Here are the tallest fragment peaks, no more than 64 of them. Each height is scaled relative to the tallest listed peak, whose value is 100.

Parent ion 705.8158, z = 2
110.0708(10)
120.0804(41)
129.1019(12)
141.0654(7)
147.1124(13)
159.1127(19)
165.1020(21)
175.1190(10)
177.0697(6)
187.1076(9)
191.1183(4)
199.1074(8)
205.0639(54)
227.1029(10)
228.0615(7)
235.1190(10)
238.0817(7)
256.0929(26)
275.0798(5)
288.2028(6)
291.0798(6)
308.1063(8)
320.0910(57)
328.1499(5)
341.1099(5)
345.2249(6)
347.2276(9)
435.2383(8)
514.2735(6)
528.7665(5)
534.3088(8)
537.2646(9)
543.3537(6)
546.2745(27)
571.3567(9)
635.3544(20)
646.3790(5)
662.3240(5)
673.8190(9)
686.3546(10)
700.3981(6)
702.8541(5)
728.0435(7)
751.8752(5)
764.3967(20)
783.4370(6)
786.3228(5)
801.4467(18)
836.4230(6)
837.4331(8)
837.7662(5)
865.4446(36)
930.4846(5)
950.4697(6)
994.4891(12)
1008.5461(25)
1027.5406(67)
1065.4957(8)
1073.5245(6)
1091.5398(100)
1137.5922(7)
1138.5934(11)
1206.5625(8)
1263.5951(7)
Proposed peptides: {"M[Oxidation]GDPETETVM[Oxidation]LR": 0.99}
Mods: oxidation on M1 and oxidation on M10 | Chemical formula: C56H95N15O23S2 | Theoretical neutral mass: 1409.6167 Da | Mass error: +0.3 ppm | Intensity explained: 64% | Bonds covered: 11 of 11 | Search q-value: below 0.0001 | Source protein: Phosphoribosylamine--glycine ligase (purD, A0A2M8M3E1) | Measured neutral mass: 1409.617 Da | Order not fixed by the main ion series: none
Fragment annotation: {"1091.5398": "y9", "1027.5406": "y9-CH4SO", "320.0910": "b3", "205.0639": "b2", "865.4446": "y7", "546.2745": "y9++", "256.0929": "b3-CH4SO", "635.3544": "y5", "764.3967": "y6", "801.4467": "y7-CH4SO", "994.4891": "y8", "175.1190": "y1", "227.1029": "int PE", "537.2646": "y9-H2O++", "571.3567": "y5-CH4SO", "673.8190": "parent-CH4SO++", "199.1074": "int PE-CO", "435.2383": "y3", "534.3088": "y4", "1206.5625": "y10", "141.0654": "b2-CH4SO", "1263.5951": "y11", "514.2735": "y9-CH4SO++", "288.2028": "y2", "177.0697": "a2", "1073.5245": "y9-H2O", "700.3981": "y6-CH4SO", "930.4846": "y8-CH4SO", "328.1499": "int PET"}
Looks chimeric with: FC[Carbamidomethyl]NTLSGRPNALNPHEPQHVAESIK (4+), giving y1 147.1124, b2 308.1063, y3 347.2276, y6 646.3790, y7 783.4370, y9 1008.5461, y10 1137.5922

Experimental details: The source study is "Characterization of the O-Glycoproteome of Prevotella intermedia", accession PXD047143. Origin (species): Prevotella intermedia ATCC 25611 = DSM 20706. Sample conditions: strain: ATCC 25611. Digestion was done with trypsin. Measurements were performed with Orbitrap Fusion Lumos as the instrument.